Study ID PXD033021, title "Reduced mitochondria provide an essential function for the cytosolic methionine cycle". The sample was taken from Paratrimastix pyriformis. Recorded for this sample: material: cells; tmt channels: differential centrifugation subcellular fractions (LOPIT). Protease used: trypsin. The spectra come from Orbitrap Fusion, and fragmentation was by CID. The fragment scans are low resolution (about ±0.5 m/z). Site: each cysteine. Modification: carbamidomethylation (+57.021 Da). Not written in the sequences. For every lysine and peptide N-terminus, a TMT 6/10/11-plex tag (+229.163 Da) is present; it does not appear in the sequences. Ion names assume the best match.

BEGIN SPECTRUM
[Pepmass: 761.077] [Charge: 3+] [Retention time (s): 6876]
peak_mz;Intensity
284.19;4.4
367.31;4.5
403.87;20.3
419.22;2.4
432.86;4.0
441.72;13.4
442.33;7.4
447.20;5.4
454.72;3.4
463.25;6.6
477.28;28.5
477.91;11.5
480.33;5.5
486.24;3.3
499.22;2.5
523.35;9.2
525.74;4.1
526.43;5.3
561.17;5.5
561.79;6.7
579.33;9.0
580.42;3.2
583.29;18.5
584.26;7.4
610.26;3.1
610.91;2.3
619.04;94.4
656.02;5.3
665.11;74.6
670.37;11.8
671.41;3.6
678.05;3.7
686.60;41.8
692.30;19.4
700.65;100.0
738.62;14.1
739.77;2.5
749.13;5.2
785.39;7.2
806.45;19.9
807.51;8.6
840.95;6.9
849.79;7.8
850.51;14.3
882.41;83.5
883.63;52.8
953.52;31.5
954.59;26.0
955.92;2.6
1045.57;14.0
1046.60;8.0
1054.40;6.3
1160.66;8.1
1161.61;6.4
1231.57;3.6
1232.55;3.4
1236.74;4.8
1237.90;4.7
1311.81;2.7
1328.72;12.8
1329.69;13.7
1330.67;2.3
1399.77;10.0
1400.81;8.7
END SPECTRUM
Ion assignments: y4 = 486.24; y5 +P = 583.29; y6 +S = 670.37; y7 +D = 785.39; y8 +P = 882.41; y8^2 = 441.72; y9 +Y = 1045.57; y9^2 = 523.35; y10 +D = 1160.66; y11 +A = 1231.57; y12 +P = 1328.72; y12^2 = 665.11; y13^2 +F = 738.62; b1 +H = 367.31; b2 +I = 480.33; b3 +V = 579.33; b5^2 +LN = 403.87; b6 +F = 953.52; b6^2 = 477.28; b7^2 +P = 525.74; b9 +AD = 1236.74; b9^2 = 619.04; b10 +Y = 1399.77; b10^2 = 700.65; b13-H2O^2 = 840.95; b4 or b10-NH3^2 = 692.30; b5 or b12^2 = 806.45; b3 isotope = 580.42; y5 isotope = 584.26; y6 isotope = 671.41; y9 isotope = 1046.60; y10 isotope = 1161.61; y11 isotope = 1232.55; b9 isotope = 1237.90; b10 isotope = 1400.81
Match: HIVLNFPADYPDSPPTLR [secure, 99%]
Modifications: only the fixed ones
Chemical formula: C103[13C]4H162N25[15N]O29
Monoisotopic mass: 2280.2106 Da
Explained intensity: 72%
Organism: Paratrimastix pyriformis
Peptide ends: one end was not made by the enzyme
Order not shown by the fragments: L4-N5, P15-R18